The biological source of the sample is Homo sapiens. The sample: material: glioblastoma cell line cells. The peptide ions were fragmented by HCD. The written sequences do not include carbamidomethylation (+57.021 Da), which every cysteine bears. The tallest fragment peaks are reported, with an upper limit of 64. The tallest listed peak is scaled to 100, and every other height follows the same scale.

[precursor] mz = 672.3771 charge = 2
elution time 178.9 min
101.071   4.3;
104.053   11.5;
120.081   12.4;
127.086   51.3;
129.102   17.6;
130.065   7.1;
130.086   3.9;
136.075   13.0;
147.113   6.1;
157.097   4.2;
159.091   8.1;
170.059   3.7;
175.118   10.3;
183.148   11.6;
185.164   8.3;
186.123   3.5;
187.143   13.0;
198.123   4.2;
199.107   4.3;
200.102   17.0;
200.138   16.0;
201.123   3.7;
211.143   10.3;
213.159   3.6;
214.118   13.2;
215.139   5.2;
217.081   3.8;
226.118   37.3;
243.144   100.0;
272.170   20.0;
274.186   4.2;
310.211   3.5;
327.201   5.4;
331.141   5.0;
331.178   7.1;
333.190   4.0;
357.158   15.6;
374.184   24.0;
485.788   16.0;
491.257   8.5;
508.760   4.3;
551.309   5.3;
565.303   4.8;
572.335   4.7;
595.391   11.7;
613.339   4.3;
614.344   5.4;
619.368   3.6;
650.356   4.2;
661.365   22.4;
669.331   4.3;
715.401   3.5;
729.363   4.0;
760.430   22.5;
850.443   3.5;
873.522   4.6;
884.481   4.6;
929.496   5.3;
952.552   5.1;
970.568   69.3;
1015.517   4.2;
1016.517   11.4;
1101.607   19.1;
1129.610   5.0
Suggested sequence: (+43.01)-AKMPIVGLGTWK
Certainty: 0.99
Other possibilities: nothing close
Modifications: carbamylation on the N-terminus
Monoisotopic mass: 1342.7431 Da
Organism: Homo sapiens
Order not shown by the fragments: A1-K2, G7-L8, G9-T10
Annotated peaks: 147.113 y1, 333.190 y2, 491.257 y4, 661.365 y6, 760.430 y7, 873.522 y8, 970.568 y9, 485.788 y9^2, 1101.607 y10, 551.309 y10^2, 243.144 b2, 374.184 b3, 129.102 y1-H2O, 130.086 y1-NH3, 952.552 y9-H2O, 226.118 b2-NH3, 357.158 b3-NH3, 157.097 int. VG, 183.148 int. PI-CO, 185.164 int. IV-CO, 211.143 int. PI, 213.159 int. IV, 310.211 int. PIV, 327.201 int. VGLG, 104.053 imm. M, 159.091 imm. W